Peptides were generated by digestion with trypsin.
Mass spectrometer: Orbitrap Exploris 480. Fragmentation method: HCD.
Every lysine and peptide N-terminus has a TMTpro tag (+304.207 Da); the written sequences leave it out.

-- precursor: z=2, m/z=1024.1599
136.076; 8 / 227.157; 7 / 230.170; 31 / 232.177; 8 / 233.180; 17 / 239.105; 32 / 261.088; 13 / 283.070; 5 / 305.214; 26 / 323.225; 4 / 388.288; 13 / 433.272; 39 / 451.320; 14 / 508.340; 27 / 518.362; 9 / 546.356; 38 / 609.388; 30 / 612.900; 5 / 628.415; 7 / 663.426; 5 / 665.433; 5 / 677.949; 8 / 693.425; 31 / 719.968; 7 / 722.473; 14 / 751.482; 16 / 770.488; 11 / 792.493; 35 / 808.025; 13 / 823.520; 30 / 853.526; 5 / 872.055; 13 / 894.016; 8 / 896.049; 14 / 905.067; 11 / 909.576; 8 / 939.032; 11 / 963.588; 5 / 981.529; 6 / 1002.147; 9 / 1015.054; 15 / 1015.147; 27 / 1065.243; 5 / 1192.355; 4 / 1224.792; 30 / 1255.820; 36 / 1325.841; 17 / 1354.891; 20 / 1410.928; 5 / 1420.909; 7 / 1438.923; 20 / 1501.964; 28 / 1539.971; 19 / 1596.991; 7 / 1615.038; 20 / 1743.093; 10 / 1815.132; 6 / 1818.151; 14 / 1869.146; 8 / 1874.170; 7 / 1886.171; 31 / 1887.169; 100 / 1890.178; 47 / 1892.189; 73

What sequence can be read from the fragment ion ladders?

The uncharged mass of the precursor at m/z 1024.1599 (2+) is 2046.305 Da.

y series, C-terminal residue first, counted from water plus a proton (19.018):
y1 451.320: +432.302 = K(+304.21)
y2 508.340: +57.020 = G
y3 609.388: +101.048 = T
y4 722.473: +113.085 = L/I
y5 823.520: +101.047 = T
y6 1255.820: +432.300 = K(+304.21)
y7 1354.891: +99.071 = V
y8 1501.964: +147.073 = F
y9 1615.038: +113.074 = L/I
The whole peptide (MH+) lies 432.27 above the last y ion, matching Q with the terminal +304.21

b series, N-terminal residue first, counted from a proton (1.007):
b1 433.272: +432.265 = Q with the terminal +304.21
b2 546.356: +113.084 = L/I
b3 693.425: +147.069 = F
b4 792.493: +99.068 = V
b5 1224.792: +432.299 = K(+304.21)
b6 1325.841: +101.049 = T
b7 1438.923: +113.082 = L/I
b8 1539.971: +101.048 = T
b9 1596.991: +57.020 = G
Beyond the last b ion, up to the whole peptide (MH+, less water): 432.31 = K(+304.21)

Spectrum assigned to QIFVKTLTGK (calc. 2046.302 Da). The steps do not tell L from I, so the letters chosen there are not shown by the ladders.

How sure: secure
Fragment assignments: {"intact tag": 305.214, "b1": 433.272, "y1": 451.320, "y2": 508.340, "a2": 518.362, "b2": 546.356, "y3": 609.388, "b5²⁺": 612.900, "y6²⁺": 628.415, "b6²⁺": 663.426, "a3": 665.433, "y7²⁺": 677.949, "b3": 693.425, "b7²⁺": 719.968, "y4": 722.473, "y8²⁺": 751.482, "b8²⁺": 770.488, "b4": 792.493, "y9²⁺": 808.025, "y5": 823.520, "p-H2O²⁺": 1015.147, "b5": 1224.792, "y6": 1255.820, "b6": 1325.841, "y7": 1354.891, "a7": 1410.928, "b7-H2O": 1420.909, "b7": 1438.923, "y8": 1501.964, "b8": 1539.971, "b9": 1596.991, "y9": 1615.038}